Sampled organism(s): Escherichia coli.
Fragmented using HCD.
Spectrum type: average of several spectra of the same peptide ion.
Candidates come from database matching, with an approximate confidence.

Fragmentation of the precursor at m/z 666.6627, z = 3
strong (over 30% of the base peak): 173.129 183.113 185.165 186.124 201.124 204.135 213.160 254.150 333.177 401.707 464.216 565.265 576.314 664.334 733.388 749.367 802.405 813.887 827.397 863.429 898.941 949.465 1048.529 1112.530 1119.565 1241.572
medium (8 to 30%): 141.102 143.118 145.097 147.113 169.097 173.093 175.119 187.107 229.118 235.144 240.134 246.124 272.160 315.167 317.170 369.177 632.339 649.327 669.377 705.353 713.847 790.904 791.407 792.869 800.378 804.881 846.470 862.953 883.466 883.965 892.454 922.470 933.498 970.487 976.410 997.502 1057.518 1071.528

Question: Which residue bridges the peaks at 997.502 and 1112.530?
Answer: It works out to 115.028, which fits aspartate (D) (residue mass 115.027).

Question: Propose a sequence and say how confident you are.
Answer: VTAVEAK[+58.0055]EDGIYVTMEGK (99%)

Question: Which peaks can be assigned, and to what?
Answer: 147.113 is y1, 204.135 is y2, 333.177 is y3, 464.216 is y4, 565.265 is y5, 664.334 is y6, 827.397 is y7, 997.502 is y9, 1112.530 is y10, 1241.572 is y11, 201.124 is b2, 272.160 is b3, 186.124 is y2-H2O, 187.107 is y2-NH3, 315.167 is y3-H2O, 922.470 is y8-H2O, 183.113 is b2-H2O, 254.150 is b3-H2O, 173.129 is a2, 145.097 is internal-TA-CO, 173.093 is internal-TA, 229.118 is internal-VE

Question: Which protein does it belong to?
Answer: Dihydrolipoyl dehydrogenase (lpdA, P0A9P0), residues 238 to 255.